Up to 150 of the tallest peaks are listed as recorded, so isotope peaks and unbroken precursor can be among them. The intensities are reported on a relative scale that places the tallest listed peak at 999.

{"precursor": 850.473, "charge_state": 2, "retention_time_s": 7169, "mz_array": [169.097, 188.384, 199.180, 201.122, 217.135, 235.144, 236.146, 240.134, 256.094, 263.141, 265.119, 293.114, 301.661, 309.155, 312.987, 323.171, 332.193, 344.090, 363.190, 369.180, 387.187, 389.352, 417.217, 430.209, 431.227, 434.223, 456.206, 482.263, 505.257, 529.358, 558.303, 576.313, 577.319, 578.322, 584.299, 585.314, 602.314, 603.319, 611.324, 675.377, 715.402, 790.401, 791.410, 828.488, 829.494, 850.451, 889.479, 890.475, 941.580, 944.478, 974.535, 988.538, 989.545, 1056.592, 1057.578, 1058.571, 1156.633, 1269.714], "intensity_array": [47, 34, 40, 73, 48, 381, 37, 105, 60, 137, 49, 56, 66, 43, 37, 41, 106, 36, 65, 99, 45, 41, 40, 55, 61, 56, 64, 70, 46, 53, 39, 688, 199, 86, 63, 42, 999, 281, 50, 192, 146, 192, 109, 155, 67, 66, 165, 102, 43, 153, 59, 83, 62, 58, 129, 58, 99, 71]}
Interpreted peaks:
ion	m/z
b4	431.227
y8	944.478
y9	1057.578
y10	1156.633
y11	1269.714
Possible peptides:
1. GPYLLVLGQDDIQLR (confidence 0.90)
Modified residues: none
Chemical formula: C77H126N20O23
Calculated monoisotopic mass: 1698.9305 Da
Backbone bonds with an ion: 4 of 14
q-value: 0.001
Protein: Docking protein 3 (Dok3, Q9QZK7)
Species: Mus musculus
Observed mass: 1698.931 Da

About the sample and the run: Origin (species): Mus musculus. The proteins underwent trypsin digestion. The instrument in this experiment was Orbitrap Exploris 480; ions were fragmented by HCD.